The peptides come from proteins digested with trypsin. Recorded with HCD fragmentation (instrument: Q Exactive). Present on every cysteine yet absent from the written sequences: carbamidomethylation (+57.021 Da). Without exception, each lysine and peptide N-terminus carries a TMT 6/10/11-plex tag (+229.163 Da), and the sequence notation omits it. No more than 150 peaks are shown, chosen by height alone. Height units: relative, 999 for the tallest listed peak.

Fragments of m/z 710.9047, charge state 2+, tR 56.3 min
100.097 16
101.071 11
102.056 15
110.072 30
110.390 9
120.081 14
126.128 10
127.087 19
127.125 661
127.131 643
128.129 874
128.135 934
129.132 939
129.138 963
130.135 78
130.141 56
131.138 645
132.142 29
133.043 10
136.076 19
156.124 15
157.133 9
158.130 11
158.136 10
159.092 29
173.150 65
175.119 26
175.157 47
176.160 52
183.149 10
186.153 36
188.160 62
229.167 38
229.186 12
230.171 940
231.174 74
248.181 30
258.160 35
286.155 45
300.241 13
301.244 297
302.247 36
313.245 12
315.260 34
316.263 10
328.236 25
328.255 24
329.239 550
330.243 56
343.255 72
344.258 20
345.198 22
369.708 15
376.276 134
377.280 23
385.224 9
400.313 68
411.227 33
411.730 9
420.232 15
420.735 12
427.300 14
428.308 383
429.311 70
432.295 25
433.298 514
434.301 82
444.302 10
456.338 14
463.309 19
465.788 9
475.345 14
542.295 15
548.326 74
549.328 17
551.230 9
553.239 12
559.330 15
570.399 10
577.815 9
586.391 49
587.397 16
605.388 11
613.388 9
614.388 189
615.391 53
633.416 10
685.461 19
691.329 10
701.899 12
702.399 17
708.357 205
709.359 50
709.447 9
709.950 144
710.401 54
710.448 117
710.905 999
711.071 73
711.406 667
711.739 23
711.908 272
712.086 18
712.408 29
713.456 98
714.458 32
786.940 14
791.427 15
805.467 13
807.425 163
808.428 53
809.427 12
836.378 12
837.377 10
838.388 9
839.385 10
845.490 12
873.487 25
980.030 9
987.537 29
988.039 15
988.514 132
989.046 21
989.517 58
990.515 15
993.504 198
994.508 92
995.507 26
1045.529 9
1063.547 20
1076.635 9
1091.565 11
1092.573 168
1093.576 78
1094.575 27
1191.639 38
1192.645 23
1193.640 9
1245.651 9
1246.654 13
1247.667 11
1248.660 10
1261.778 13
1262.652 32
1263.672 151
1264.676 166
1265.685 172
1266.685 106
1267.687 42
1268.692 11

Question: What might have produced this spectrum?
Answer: VVWVCDGK
Assignment confidence: 99%

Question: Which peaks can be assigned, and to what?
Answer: y1 at 376.276; y2 at 433.298; y3 at 548.326; y4 at 708.357; y5 at 807.425; y6 at 993.504; y7 at 1092.573; b1 at 329.239; b2 at 428.308; b3 at 614.388; b4 at 713.456; b5 at 873.487; b6 at 988.514; b7 at 1045.529; y4-NH3 at 691.329; a1 at 301.244; a2 at 400.313; a3 at 586.391; a4 at 685.461; a5 at 845.490; precursor-H2O^2+ at 701.899; precursor-NH3^2+ at 702.399; precursor^2+ at 710.905; internal VW-CO at 258.160; internal VW at 286.155; internal VWV at 385.224; C(cam) immonium at 133.043; W immonium at 159.092; cleaved tag at 230.171; reporter at 126.128; reporter at 127.125; reporter at 127.131; reporter at 128.129; reporter at 128.135; reporter at 129.132; reporter at 129.138; reporter at 130.135; reporter at 130.141; reporter at 131.138; reporter isotope at 132.142; cleaved tag isotope at 231.174; a1 isotope at 302.247; b1 isotope at 330.243; y1 isotope at 377.280; b2 isotope at 429.311; y2 isotope at 434.301; y3 isotope at 549.328; a3 isotope at 587.397; b3 isotope at 615.391; y4 isotope at 709.359; precursor^2+ isotope at 711.406; precursor^2+ 2nd isotope at 711.908; precursor^2+ 3rd isotope at 712.408; b4 isotope at 714.458; y5 isotope at 808.428; y5 2nd isotope at 809.427; b6 isotope at 989.517; b6 2nd isotope at 990.515; y6 isotope at 994.508; y6 2nd isotope at 995.507; y7 isotope at 1093.576; y7 2nd isotope at 1094.575